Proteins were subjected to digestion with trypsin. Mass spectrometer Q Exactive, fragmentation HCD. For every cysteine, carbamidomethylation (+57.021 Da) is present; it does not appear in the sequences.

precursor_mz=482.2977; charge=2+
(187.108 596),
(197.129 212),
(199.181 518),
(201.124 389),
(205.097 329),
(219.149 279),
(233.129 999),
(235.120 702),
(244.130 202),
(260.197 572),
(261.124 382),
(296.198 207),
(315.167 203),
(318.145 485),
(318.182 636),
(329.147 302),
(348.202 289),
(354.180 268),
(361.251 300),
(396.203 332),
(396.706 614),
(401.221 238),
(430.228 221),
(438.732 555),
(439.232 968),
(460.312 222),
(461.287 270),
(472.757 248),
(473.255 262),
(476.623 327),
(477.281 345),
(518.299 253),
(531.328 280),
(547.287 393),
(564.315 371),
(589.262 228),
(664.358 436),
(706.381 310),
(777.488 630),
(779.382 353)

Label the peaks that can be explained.
260.20: y2 +IK | 460.31: y4 +VT | 777.49: y7 +GFL | 187.11: b2 +SV | 244.13: b3 +G

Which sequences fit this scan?
SVGFLVTIK - 0.98

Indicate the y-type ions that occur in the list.
y2, y4 and y7.

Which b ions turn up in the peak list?
b2 and b3.